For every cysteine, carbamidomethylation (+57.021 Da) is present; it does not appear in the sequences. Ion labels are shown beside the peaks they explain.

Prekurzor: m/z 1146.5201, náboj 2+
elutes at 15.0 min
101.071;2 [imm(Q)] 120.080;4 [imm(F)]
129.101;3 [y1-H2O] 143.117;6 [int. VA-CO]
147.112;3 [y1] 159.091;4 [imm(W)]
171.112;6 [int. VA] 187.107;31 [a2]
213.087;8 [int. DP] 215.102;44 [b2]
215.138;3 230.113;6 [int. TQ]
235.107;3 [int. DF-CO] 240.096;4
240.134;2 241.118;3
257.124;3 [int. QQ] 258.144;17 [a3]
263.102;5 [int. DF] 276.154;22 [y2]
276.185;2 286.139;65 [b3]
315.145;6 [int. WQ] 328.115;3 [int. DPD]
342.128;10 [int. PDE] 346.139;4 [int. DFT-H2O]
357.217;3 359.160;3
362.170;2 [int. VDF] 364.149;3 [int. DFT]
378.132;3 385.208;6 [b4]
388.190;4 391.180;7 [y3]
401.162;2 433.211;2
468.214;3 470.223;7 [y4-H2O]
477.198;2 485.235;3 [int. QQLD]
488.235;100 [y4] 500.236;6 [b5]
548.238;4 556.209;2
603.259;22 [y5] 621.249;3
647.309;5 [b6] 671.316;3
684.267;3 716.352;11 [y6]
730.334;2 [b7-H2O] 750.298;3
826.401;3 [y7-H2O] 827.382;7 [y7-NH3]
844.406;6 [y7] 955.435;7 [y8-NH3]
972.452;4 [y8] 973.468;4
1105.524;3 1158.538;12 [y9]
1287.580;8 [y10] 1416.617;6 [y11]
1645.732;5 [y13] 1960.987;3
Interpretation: DVAVDFTQEEWQQLDPDEK
Reliability: 0.99
Modified residues: none
Explained intensity: 88%
Order not fixed by the main ion series: D1-V2, T7-Q8

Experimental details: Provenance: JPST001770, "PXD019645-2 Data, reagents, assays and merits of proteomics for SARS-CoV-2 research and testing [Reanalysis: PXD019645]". The protease here was trypsin. Note that the instrument was Orbitrap Fusion Lumos.